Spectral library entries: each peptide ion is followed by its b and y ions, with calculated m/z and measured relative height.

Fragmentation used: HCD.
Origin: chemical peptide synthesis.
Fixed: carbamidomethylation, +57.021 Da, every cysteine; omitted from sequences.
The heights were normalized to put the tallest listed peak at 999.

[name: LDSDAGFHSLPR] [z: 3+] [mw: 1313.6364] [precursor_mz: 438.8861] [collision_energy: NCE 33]
#m/z  I  assignment
175.1190  172  y1
229.1183  225  b2
272.1717  438  y2
305.1770  530  y5²⁺
316.1503  14  b3
378.7112  96  y6²⁺
385.2558  190  y3
407.2219  283  y7²⁺
442.7405  531  y8²⁺
472.2878  999  y4
500.2540  153  y9²⁺
543.7700  328  y10²⁺
601.2834  208  y11²⁺
609.3467  859  y5
756.4152  234  y6
813.4366  544  y7
884.4737  218  y8
930.3952  15  b9
999.5007  112  y9
//

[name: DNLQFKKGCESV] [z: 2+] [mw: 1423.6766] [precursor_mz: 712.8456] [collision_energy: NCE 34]
#m/z  I  assignment
118.0863  49  y1
205.1183  115  y2
230.0771  999  b2
334.1609  14  y3
343.1612  231  b3
466.2534  3  b8²⁺
471.2198  44  b4
477.7393  8  y8²⁺
494.1915  7  y4
541.7686  21  y9²⁺
546.2687  6  b9²⁺
551.2130  6  y5
598.3106  51  y10²⁺
610.7900  15  b10²⁺
618.2882  16  b5
654.3061  17  b11²⁺
655.3321  32  y11²⁺
679.3079  110  y6
746.3832  3  b6
807.4029  80  y7
874.4781  8  b7
931.4996  7  b8
954.4713  114  y8
1082.5299  33  y9
1091.5303  4  b9
1195.6140  6  y10
1220.5729  2  b10
//

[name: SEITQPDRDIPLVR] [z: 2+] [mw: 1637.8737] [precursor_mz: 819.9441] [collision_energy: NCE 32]
#m/z  I  assignment
175.1190  709  y1
217.0819  355  b2
274.1874  45  y2
330.1660  157  b3
431.2137  155  b4
434.7718  588  y7²⁺
484.3242  264  y4
521.7437  19  b9²⁺
540.8116  100  y9²⁺
559.2722  55  b5
597.4083  999  y5
604.8409  74  y10²⁺
626.8120  49  b11²⁺
655.3647  34  y11²⁺
711.9068  486  y12²⁺
868.5363  59  y7
927.4531  46  b8
1042.4800  786  b9
1155.5641  228  b10
1365.7009  84  b12
1464.7693  191  b13
//